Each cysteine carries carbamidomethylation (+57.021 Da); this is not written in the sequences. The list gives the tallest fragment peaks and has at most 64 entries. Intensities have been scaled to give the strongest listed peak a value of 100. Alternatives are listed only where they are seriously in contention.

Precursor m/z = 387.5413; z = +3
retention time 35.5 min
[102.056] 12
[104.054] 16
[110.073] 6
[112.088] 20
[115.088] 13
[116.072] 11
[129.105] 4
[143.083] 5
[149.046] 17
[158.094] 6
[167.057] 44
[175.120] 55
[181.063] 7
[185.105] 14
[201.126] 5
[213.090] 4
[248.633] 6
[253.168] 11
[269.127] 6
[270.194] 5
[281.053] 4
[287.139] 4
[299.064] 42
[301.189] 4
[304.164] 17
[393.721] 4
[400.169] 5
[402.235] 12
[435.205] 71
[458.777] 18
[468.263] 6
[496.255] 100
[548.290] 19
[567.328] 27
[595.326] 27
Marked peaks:
mz,ion
175.120,y1 +R
304.164,y2 +E
435.205,y3 +M
548.290,y4 +L
402.235,y6^2 +RV
458.777,y7^2 +L
158.094,y1-17
287.139,y2-17
393.721,y6-17^2
496.255,b4-18
248.633,b4-18^2
595.326,b5-18
102.056,a1
270.194,LR internal
104.054,imm M
112.088,imm R-17
Best match: EDLRVLMER (confidence 99%)
Molecular formula: C48H85N15O16S
Error: +0.1 ppm
Intensity explained: 62%
Precursor neutral mass: 1159.602 Da

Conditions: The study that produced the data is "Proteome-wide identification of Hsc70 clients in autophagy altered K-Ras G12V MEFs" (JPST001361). Organism of origin: Mus musculus. Conditions of this sample: strain: mouse embryonic fibroblasts, K-Ras G12V; material: cells; extract: Hsc70 co-immunoprecipitation. Proteins were digested with trypsin. Measurements were performed with Q Exactive as the instrument.